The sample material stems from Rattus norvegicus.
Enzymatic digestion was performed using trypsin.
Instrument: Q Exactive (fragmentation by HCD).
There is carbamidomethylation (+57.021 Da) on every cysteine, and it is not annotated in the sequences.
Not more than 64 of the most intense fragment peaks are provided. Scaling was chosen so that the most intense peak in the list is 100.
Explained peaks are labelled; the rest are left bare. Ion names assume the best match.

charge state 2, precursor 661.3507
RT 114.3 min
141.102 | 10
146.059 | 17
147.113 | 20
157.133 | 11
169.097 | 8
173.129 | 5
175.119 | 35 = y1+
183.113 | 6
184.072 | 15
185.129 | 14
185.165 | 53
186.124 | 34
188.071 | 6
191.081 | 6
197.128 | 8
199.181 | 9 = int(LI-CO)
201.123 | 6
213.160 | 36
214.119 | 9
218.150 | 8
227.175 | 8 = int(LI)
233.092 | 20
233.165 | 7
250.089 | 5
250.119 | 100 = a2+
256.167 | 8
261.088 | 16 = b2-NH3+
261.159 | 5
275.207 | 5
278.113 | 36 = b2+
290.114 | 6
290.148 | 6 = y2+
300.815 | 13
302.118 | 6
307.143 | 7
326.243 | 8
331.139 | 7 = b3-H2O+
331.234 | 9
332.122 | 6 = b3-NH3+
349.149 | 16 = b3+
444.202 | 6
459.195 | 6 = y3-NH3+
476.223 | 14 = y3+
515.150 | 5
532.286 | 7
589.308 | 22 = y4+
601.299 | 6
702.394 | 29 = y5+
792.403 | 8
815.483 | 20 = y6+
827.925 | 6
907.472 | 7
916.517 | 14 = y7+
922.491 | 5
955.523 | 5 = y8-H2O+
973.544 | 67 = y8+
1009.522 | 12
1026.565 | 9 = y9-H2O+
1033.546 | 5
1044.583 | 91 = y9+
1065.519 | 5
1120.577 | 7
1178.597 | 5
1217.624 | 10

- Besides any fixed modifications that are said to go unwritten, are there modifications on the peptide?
  No modifications to list.

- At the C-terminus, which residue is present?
  Arginine (R).

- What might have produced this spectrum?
  #1 NYAGTLIIWDR [0.99]

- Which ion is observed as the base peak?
  The peak at m/z 250.119 belongs to a2+, i.e. the first 2 residues (NY), charge 1+, minus CO.